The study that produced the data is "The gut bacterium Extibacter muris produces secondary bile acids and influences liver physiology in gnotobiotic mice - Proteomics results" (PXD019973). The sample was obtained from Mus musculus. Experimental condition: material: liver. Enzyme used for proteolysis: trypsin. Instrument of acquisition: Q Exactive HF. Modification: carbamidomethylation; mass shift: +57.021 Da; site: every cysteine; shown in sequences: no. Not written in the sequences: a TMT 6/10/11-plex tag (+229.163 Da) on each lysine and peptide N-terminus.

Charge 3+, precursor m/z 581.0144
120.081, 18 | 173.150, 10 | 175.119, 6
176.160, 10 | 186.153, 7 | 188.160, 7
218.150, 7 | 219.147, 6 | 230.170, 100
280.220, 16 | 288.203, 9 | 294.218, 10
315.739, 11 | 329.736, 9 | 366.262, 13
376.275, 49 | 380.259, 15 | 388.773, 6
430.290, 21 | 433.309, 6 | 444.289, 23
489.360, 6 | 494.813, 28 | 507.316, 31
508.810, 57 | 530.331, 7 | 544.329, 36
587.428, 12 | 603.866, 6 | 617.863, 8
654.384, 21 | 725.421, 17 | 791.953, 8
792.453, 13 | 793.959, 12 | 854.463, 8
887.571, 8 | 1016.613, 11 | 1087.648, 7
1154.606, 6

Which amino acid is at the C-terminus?
Lysine, i.e. K.

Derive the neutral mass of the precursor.
1740.021 Da [(m/z − 1.00728) × 3].

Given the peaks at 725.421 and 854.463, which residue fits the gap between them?
Difference 129.042, in line with glutamate (E) (residue mass 129.043).

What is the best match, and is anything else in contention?
KATQEAFMK, probability 99%

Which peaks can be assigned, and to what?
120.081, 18 immonium F | 173.150, 10 ? | 175.119, 6 ?
176.160, 10 ? | 186.153, 7 ? | 188.160, 7 ?
218.150, 7 ? | 219.147, 6 ? | 230.170, 100 intact tag
280.220, 16 ? | 288.203, 9 ? | 294.218, 10 b1++
315.739, 11 ? | 329.736, 9 b2++ | 366.262, 13 ?
376.275, 49 y1+ | 380.259, 15 b3++ | 388.773, 6 ?
430.290, 21 ? | 433.309, 6 ? | 444.289, 23 b4++
489.360, 6 ? | 494.813, 28 ? | 507.316, 31 y2+
508.810, 57 b5++ | 530.331, 7 ? | 544.329, 36 b6++
587.428, 12 b1+ | 603.866, 6 ? | 617.863, 8 b7++
654.384, 21 y3+ | 725.421, 17 y4+ | 791.953, 8 ?
792.453, 13 ? | 793.959, 12 ? | 854.463, 8 y5+
887.571, 8 b4+ | 1016.613, 11 b5+ | 1087.648, 7 b6+
1154.606, 6 y8+